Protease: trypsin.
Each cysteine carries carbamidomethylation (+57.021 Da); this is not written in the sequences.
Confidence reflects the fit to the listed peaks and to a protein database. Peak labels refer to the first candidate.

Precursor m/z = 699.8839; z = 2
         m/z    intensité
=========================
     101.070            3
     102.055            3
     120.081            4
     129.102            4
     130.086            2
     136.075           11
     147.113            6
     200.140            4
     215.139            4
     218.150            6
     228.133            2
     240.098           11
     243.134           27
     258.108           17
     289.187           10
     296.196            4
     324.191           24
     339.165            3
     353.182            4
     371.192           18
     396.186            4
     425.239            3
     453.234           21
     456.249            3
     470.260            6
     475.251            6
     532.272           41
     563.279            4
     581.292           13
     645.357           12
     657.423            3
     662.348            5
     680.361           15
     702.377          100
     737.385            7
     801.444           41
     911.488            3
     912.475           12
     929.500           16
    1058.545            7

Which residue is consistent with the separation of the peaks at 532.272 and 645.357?
The residue mass of leucine or isoleucine (L/I) is 113.084, which matches the gap of 113.085.

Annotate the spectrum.
147.113 -> y(1) +K, 218.150 -> y(2) +A, 289.187 -> y(3) +A, 475.251 -> y(5) +GE, 532.272 -> y(6) +G, 645.357 -> y(7) +L, 702.377 -> y(8) +G, 801.444 -> y(9) +V, 929.500 -> y(10) +Q, 1058.545 -> y(11) +E, 228.133 -> b(2) +QV, 470.260 -> b(4) +LE, 129.102 -> y(1)-H2O, 130.086 -> y(1)-NH3, 911.488 -> y(10)-H2O, 912.475 -> y(10)-NH3, 456.249 -> y(10)-H2O++, 324.191 -> b(3)-NH3, 453.234 -> b(4)-NH3, 581.292 -> b(5)-NH3, 680.361 -> b(6)-NH3, 737.385 -> b(7)-NH3, 101.070 -> a(1), 200.140 -> a(2), 215.139 -> LE-CO internal, 240.098 -> EQ-H2O internal, 243.134 -> LE internal, 258.108 -> EQ internal, 353.182 -> LEQ-H2O internal, 371.192 -> LEQ internal, 102.055 -> immonium E

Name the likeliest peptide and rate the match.
QVLEQVGLGGEAAK, probability 99%

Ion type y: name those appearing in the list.
y1, y2, y3, y5, y6, y7, y8, y9, y10 and y11.